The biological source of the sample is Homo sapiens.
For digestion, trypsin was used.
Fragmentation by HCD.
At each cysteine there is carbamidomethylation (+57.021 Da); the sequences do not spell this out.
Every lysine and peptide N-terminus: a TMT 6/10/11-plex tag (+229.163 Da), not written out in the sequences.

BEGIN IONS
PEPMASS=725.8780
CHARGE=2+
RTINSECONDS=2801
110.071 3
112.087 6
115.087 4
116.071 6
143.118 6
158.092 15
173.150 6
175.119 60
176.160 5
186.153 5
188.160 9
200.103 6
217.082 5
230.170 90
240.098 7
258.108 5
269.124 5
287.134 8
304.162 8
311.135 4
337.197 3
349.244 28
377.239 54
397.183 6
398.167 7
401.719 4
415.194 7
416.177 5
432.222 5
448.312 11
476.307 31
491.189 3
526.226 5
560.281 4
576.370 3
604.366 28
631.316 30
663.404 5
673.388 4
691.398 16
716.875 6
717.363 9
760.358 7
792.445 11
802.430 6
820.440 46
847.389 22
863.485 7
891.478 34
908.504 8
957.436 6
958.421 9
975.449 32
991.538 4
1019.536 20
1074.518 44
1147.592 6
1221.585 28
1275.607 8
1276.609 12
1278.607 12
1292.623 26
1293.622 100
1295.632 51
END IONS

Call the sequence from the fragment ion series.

The neutral mass calculated from the precursor m/z 725.8780 and charge 2+ is 1449.741 Da.

For the y series, read from the C-terminus and start from water plus a proton (19.018):
y1 175.119: +156.101 = R
y2 304.162: +129.043 = E
y3 432.222: +128.060 = Q
y4 560.281: +128.059 = Q
y5 631.316: +71.035 = A
y6 760.358: +129.042 = E
y7 847.389: +87.031 = S
y8 975.449: +128.060 = Q
y9 1074.518: +99.069 = V
MH+ minus the last y ion: 376.23 = F with the terminal +229.16

b ladder as read from the N-terminus, with a proton (1.007) as the base:
b1 377.239: +376.232 = F with the terminal +229.16
b2 476.307: +99.068 = V
b3 604.366: +128.059 = Q
b4 691.398: +87.032 = S
b5 820.440: +129.042 = E
b6 891.478: +71.038 = A
b7 1019.536: +128.058 = Q
b8 1147.592: +128.056 = Q
From: last b ion; to: whole peptide (MH+ - H2O); difference: 285.15 = a gap (could be E + R, or V + W, in either order)

The peptide FVQSEAQQER is the match, with a theoretical mass of 1449.741 Da.

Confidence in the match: almost certain, 99%
Labelled peaks: 112.087 immonium R-NH3, 158.092 y1-NH3, 175.119 y1, 200.103 internal-AQ, 217.082 internal-SE, 230.170 intact tag, 240.098 internal-QE-H2O, 258.108 internal-QE, 287.134 y2-NH3, 304.162 y2, 349.244 a1, 377.239 b1, 415.194 y3-NH3, 416.177 internal-QSEA, 432.222 y3, 448.312 a2, 476.307 b2, 560.281 y4, 576.370 a3, 604.366 b3, 631.316 y5, 663.404 a4, 673.388 b4-H2O, 691.398 b4, 716.875 precursor-H2O++, 717.363 precursor-NH3++, 760.358 y6, 792.445 a5, 802.430 b5-H2O, 820.440 b5, 847.389 y7, 863.485 a6, 891.478 b6, 957.436 y8-H2O, 958.421 y8-NH3, 975.449 y8, 991.538 a7, 1019.536 b7, 1074.518 y9, 1147.592 b8